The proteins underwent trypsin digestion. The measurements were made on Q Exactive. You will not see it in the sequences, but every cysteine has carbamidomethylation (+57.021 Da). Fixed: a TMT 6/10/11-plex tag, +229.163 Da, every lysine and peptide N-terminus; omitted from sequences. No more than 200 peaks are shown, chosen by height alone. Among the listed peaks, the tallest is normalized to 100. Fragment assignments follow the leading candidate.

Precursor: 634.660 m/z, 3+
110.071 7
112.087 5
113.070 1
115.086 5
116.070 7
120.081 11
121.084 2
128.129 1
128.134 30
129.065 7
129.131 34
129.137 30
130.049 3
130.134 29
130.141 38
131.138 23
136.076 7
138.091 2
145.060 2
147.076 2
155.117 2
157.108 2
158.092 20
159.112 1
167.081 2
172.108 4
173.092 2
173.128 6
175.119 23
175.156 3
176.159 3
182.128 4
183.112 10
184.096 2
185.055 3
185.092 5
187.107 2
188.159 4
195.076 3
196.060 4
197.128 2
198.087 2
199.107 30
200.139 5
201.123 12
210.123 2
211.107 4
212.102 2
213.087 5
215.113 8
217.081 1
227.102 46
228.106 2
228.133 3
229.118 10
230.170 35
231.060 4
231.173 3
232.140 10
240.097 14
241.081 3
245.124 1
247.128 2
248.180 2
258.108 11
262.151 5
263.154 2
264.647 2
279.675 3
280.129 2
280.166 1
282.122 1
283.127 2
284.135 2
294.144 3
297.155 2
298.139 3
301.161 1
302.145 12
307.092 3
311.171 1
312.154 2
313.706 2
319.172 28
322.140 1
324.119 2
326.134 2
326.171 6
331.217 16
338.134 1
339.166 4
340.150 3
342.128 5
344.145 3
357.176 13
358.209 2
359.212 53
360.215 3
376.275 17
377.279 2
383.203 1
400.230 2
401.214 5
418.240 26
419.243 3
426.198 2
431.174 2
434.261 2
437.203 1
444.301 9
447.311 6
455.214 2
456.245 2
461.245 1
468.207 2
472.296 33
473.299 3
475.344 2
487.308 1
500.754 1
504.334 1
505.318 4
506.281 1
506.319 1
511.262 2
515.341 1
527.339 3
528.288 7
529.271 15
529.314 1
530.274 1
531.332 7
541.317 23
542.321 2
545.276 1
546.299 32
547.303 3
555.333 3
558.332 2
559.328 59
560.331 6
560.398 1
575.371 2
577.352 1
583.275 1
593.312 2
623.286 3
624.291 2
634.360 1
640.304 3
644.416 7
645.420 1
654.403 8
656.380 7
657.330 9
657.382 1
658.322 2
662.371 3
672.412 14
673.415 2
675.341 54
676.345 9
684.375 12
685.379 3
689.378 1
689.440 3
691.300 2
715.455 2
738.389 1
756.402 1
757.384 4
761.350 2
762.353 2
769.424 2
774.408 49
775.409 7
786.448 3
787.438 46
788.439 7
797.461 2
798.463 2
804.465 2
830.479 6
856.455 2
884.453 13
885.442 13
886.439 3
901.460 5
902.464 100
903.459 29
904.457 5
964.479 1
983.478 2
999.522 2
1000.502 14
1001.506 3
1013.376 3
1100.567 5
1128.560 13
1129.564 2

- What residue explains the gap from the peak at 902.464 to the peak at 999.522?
  Between the peaks lies a gap of 97.058, matching proline (P), for which the residue mass is 97.053.

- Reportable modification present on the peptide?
  No.

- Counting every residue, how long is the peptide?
  It contains 15 residues.

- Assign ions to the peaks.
  y1 +R 175.119; y2 +G 232.140; y3 +S 319.172; y4 +V 418.240; y5 +Q 546.299; y6 +E 675.341; y7 +V 774.408; y9 +PE 1000.502; y9(2+) 500.754; b1 +E 359.212; b2 +L 472.296; b3 +S 559.328; b4 +L 672.412; b5 +D 787.438; b6 +D 902.464; b7 +P 999.522; b8 +E 1128.560; y1-H2O 157.108; y1-NH3 158.092; y2-NH3 215.113; y3-H2O 301.161; y3-NH3 302.145; y4-H2O 400.230; y4-NH3 401.214; y5-H2O 528.288; y5-NH3 529.271; y5-H2O(2+) 264.647; y6-H2O 657.330; y7-H2O 756.402; y7-NH3 757.384; y8-H2O 885.442; y9-NH3 983.478; b3-H2O 541.317; b4-H2O 654.403; b5-H2O 769.424; b6-H2O 884.453; a1 331.217; a2 444.301; a3 531.332; a4 644.416; a8 1100.567; internal SG 145.060; internal VS-CO 159.112; internal LS-CO 173.128; internal LS-H2O 183.112; internal DP-CO 185.092; internal VS 187.107; internal PE-CO 199.107; internal QV-CO 200.139; internal LS 201.123; internal DP 213.087; internal PE 227.102; internal QV 228.133; internal LD 229.118; internal DD 231.060; internal EQ-H2O 240.097; internal EQ 258.108; internal DPE-H2O 324.119; internal PEV 326.171; internal VEQ-H2O 339.166; internal DPE 342.128; internal LDD 344.145; internal VEQ 357.176; internal SLDD 431.174; internal PEVE 455.214; internal VEQV 456.245; internal PEVEQ 583.275; immonium R-NH3 112.087; tag ion 230.170; reporter ion 128.129; reporter ion 128.134; reporter ion 129.131; reporter ion 129.137; reporter ion 130.134; reporter ion 130.141; reporter ion 131.138; internal PE iso1 228.106; tag ion iso1 231.173; b1 iso1 360.215; y4 iso1 419.243; b2 iso1 473.299; y5-NH3 iso1 530.274; b3-H2O iso1 542.321; y5 iso1 547.303; b3 iso1 560.331; a4 iso1 645.420; b4 iso1 673.415; y6 iso1 676.345; y7 iso1 775.409; b5 iso1 788.439; y8-H2O iso1 886.439; y9 iso1 1001.506; b8 iso1 1129.564

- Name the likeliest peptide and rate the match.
  ELSLDDPEVEQVSGR
Match confidence: almost certain, 99%